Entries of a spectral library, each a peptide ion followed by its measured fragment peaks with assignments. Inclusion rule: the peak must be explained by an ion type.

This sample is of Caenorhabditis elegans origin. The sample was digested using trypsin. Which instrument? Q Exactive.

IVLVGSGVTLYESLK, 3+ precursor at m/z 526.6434
[129.102,1599] = y1-H2O;
[147.112,1385] = y1;
[185.165,9320] = a2;
[213.160,7162] = b2;
[270.179,629] = internal LVG;
[301.148,1363] = internal VGSG;
[326.243,1516] = b3;
[347.228,2617] = y3;
[380.143,1477] = internal YES;
[458.261,424] = y4-H2O;
[476.270,1848] = y4;
[598.392,395] = a7;
[608.377,1207] = b7-H2O;
[626.384,1351] = b7;
[639.333,9999] = y5;
[752.422,3017] = y6;
[853.463,5375] = y7;
[1135.596,1474] = y11-H2O;
[1153.608,708] = y11
Chance of being right: 99%

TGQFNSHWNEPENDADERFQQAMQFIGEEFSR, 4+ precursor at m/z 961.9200
[287.136,465] = b3;
[341.145,368] = internal NEP;
[409.219,934] = y3;
[410.203,2761] = y7-H2O++;
[538.265,798] = y4;
[547.765,474] = y9-H2O++;
[601.261,293] = b10++;
[667.300,1149] = y5;
[724.327,9999] = y6;
[772.341,450] = b7;
[837.413,4626] = y7;
[844.362,925] = b21+++;
[937.454,773] = y15++;
[958.416,376] = b8;
[984.479,4738] = y8;
[1001.981,951] = y16++;
[1002.484,1451] = y16++ M+1;
[1095.009,1041] = y18++;
[1095.516,1582] = y9-NH3;
[1112.543,2010] = y9;
[1201.509,3613] = b10;
[1243.564,860] = y10;
[1266.033,1087] = b21++;
[1266.543,1874] = b21++ M+1;
[1431.098,1176] = b24++
Chance of being right: 99%

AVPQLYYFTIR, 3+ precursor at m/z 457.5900
[120.081,9999] = immonium F;
[136.076,9970] = immonium Y;
[143.118,9579] = a2;
[171.112,2373] = b2;
[175.118,3183] = y1;
[198.124,1065] = internal PQ-CO;
[226.119,7216] = internal PQ;
[242.150,816] = internal QL;
[339.204,3430] = internal PQL;
[389.249,4094] = y3;
[502.268,1337] = internal PQLY;
[536.321,3845] = y4;
[699.382,3549] = y5;
[862.439,2142] = y6;
[975.517,2824] = y7
Chance of being right: 99%

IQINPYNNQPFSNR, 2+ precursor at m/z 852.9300
[136.076,1132] = immonium Y;
[175.119,1001] = y1;
[242.149,5930] = b2;
[618.789,1847] = y10++;
[620.317,1886] = y5;
[862.430,1841] = y7;
[976.458,1494] = y8;
[1236.563,9999] = y10;
[1350.599,1735] = y11
Chance of being right: 99%

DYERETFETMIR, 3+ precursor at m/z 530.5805
[120.081,8749] = immonium F;
[136.076,3320] = immonium Y;
[175.119,4118] = y1;
[251.102,9999] = a2;
[288.202,2435] = y2;
[387.197,364] = internal RET;
[415.193,387] = internal ERE;
[419.245,3496] = y3;
[520.291,9999] = y4;
[591.801,1865] = y9++;
[631.325,2499] = y5-H2O;
[647.312,3401] = y10-H2O++;
[649.333,7055] = y5;
[656.321,6083] = y10++;
[766.336,1472] = a6;
[794.334,3842] = b6;
[913.411,579] = a7;
[941.402,1737] = b7
Chance of being right: 99%